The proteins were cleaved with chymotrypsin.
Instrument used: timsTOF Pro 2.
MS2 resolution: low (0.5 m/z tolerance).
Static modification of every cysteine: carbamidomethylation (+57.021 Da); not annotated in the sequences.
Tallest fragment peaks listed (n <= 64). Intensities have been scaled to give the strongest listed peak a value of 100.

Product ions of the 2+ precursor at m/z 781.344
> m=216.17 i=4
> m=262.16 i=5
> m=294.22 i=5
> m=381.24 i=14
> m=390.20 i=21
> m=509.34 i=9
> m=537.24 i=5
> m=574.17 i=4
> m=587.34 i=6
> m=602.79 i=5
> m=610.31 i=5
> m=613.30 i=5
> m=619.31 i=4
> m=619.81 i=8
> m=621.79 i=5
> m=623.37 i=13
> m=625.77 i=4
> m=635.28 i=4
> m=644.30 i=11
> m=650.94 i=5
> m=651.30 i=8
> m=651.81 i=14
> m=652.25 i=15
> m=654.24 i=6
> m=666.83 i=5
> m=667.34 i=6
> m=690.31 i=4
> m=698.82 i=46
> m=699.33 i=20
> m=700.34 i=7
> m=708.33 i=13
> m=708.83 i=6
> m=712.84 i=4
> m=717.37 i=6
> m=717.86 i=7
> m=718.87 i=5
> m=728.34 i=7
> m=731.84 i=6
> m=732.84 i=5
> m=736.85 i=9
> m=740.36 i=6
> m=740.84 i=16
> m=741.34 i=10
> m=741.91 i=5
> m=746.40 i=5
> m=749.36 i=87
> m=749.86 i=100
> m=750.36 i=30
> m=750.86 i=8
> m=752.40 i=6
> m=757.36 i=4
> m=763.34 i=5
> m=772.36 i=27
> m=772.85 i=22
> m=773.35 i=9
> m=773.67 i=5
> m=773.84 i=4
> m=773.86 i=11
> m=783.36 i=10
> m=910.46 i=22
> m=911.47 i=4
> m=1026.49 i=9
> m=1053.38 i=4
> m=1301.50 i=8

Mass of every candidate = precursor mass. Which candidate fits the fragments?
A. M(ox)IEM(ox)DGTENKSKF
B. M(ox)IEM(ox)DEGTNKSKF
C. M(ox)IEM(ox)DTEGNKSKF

Choose A, M(ox)IEM(ox)DGTENKSKF. Per candidate, the matched b and y ions number 14 for A, 12 for B and 12 for C.

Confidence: very strong, 99%
Ions assigned: y2 +KF at 294.22; y3 +S at 381.24; y4 +K at 509.34; y5 +N at 623.37; y6 +E at 752.40; y8 +GT at 910.46; y11 +EM(ox)D at 1301.50; y11^2 at 651.30; b3 +M(ox)IE at 390.20; b4 +M(ox) at 537.24; b5 +D at 652.25; b9 at 1053.38; b12^2 or y12-H2O^2 at 698.82; p-H2O^2 at 772.36; y8 13C at 911.47